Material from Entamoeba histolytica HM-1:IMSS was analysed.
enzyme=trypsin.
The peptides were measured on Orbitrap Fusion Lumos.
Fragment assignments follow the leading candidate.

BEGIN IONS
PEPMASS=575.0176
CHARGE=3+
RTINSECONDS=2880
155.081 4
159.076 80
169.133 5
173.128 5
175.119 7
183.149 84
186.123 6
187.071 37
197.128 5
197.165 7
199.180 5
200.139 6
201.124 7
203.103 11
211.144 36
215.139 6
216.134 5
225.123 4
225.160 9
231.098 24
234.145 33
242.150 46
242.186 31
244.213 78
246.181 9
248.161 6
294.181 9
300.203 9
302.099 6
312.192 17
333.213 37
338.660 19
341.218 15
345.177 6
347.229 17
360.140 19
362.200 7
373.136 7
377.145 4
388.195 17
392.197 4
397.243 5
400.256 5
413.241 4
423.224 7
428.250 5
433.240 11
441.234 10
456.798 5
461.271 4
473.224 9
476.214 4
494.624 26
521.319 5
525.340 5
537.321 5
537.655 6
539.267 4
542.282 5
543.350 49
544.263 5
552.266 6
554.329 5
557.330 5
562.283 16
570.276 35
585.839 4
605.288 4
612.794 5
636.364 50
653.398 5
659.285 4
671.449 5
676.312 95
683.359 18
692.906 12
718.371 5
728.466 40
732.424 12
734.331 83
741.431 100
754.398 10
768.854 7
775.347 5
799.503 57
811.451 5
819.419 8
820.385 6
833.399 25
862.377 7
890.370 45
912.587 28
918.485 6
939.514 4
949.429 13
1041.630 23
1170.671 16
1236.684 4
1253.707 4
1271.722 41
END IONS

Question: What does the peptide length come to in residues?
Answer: Its length is 16 residues.

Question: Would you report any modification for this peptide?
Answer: No, there is none to report.

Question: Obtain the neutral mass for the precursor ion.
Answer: First m/z − 1.00728, then × 3: 1722.031 Da.

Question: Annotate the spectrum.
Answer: 246.181 y_2 +VK | 347.229 y_3 +T | 543.350 y_5 +PV | 671.449 y_6 +K | 728.466 y_7 +G | 799.503 y_8 +A | 400.256 y_8²⁺ | 912.587 y_9 +I | 456.798 y_9²⁺ | 1041.630 y_10 +E | 521.319 y_10²⁺ | 1170.671 y_11 +E | 585.839 y_11²⁺ | 1271.722 y_12 +T | 636.364 y_12²⁺ | 692.906 y_13²⁺ +I | 741.431 y_14²⁺ +P | 494.624 y_14³⁺ | 537.321 y_15³⁺ +K | 242.186 b_2 +LK | 811.451 b_7 | 215.139 y_4-NH3²⁺ | 525.340 y_5-H2O | 1253.707 y_12-H2O | 732.424 y_14-H2O²⁺ | 225.160 b_2-NH3 | 242.150 int(IAG) | 294.181 int(PIT-H2O) | 312.192 int(PIT) | 360.140 int(TEE) | 397.243 int(PVTV) | 441.234 int(PITE) | 473.224 int(ITEE) | 570.276 int(PITEE) | 683.359 int(PITEEI) | 537.655 y_15³⁺ 13C

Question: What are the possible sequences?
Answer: LKPITEEIAGKPVTVK
Est. probability: 0.99